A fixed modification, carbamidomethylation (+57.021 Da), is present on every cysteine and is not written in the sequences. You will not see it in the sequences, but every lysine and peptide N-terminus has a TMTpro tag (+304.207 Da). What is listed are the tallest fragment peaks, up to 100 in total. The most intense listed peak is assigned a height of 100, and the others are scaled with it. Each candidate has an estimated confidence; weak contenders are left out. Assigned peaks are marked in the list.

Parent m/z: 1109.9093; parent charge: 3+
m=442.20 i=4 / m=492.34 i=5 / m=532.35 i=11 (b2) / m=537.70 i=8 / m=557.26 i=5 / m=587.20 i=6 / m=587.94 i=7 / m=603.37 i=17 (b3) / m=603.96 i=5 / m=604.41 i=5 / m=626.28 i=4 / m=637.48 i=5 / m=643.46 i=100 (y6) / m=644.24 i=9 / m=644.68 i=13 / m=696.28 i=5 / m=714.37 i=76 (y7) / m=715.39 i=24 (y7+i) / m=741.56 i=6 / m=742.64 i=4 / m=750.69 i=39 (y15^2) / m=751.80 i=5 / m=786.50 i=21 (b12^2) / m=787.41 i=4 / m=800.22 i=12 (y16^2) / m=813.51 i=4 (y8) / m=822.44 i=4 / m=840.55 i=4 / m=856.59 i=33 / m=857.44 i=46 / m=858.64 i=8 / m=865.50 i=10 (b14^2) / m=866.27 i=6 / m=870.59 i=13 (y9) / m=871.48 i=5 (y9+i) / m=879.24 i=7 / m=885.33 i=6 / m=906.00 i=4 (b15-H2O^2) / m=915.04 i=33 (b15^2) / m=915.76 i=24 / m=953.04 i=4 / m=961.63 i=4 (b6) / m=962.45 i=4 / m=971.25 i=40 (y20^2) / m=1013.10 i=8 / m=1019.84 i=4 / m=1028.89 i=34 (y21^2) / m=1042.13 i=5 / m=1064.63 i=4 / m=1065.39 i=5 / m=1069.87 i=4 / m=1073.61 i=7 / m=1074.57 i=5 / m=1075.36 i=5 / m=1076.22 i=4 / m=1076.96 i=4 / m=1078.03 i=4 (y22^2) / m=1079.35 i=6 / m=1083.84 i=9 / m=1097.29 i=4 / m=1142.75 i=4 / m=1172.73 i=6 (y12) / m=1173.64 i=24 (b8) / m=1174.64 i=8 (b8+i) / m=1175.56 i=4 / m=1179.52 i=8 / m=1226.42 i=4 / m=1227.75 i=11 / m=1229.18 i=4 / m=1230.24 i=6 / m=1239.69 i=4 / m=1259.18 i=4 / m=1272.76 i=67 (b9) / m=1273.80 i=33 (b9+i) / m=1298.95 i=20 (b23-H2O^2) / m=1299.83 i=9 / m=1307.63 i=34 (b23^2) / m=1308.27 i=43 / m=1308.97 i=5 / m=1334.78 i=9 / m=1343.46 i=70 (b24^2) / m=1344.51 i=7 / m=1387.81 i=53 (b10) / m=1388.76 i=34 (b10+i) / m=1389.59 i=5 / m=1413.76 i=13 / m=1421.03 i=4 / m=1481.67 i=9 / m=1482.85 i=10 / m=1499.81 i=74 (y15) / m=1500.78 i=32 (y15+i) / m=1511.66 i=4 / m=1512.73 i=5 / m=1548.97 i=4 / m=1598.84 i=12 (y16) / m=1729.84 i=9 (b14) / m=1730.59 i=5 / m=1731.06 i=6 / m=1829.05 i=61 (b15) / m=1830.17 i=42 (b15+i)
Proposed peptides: {"QVAPTCLVVDPSSAVPTENSTGVAPGSLNR": "98%"}
Molecular formula: C135[13C]7H236N38[15N]2O49S
Calculated mass: 3326.7101 Da
Precursor error: -1.2 ppm
Intensity explained: 67%
Bond coverage: 14 of 29
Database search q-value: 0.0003
Source protein: Isoform 2 of C-terminal-binding protein 2 (Ctbp2, P56546-2)
Protein positions: 220-249
Neutral mass: 3326.706 Da
Residues whose order the peaks leave open: Q1-V2, P4-C6, L7-V8, P11-S12, S13-A14, P16-E18, N19-T21, P25-R30

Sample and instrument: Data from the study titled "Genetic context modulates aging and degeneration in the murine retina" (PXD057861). In terms of species, the sample is from Mus musculus. Experimental condition: material: retina; mixed conditions: nine mouse strains at 4, 12 and 18 months, both sexes, plus pooled carrier channel. Proteolytic enzyme: trypsin. Mass spectrometer: Orbitrap Eclipse. Fragmentation method: CID. Expect fragment mass errors of up to 0.5 m/z.